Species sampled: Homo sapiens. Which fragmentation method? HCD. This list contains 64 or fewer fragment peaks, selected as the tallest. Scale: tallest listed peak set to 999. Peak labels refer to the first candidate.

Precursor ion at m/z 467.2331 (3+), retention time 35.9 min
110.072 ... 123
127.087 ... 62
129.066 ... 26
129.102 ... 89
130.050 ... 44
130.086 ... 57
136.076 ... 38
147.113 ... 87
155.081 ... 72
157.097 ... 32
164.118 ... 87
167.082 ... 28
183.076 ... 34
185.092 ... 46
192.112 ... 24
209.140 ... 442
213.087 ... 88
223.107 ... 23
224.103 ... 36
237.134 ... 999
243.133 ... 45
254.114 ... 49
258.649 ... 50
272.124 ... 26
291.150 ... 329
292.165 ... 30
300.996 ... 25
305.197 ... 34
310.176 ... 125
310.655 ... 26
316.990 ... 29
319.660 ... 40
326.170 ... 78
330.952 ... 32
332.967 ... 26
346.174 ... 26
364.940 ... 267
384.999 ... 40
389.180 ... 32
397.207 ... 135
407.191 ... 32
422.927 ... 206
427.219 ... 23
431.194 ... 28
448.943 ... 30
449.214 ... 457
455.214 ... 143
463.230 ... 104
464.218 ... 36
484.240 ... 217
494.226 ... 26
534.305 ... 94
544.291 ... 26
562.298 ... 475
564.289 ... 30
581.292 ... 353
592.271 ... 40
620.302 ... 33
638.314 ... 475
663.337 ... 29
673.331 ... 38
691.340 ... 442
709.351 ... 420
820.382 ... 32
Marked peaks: 147.11: y1, 310.18: y2, 397.21: y3, 484.24: y4, 581.29: y5, 291.15: y5 2+, 638.31: y6, 319.66: y6 2+, 709.35: y7, 237.13: b2, 449.21: b4, 562.30: b5, 691.34: b6, 346.17: b6 2+, 129.10: y1-H2O, 130.09: y1-NH3, 292.17: y2-H2O, 620.30: y6-H2O, 310.66: y6-H2O 2+, 820.38: y8-H2O, 544.29: b5-H2O, 673.33: b6-H2O, 209.14: a2, 534.31: a5, 127.09: internal GP-CO, 129.07: internal AG, 155.08: internal GP, 157.10: internal PS-CO, 167.08: internal PS-H2O, 185.09: internal PS, 213.09: internal PD, 243.13: internal LE, 254.11: internal PSS-H2O, 272.12: internal PSS, 326.17: internal PDL, 455.21: internal PDLE, 110.07: imm(H), 136.08: imm(Y)
Putative IDs:
1) HVPDLEAGPSSYK (high)
Modified residues: none
Molecular formula: C62H94N16O21
Theoretical neutral mass: 1398.6779 Da
Precursor error: -0.3 ppm
Cleavages seen: 10 of 12
Source protein: Splicing regulator RBM11 (RBM11, P57052)
Organism: Homo sapiens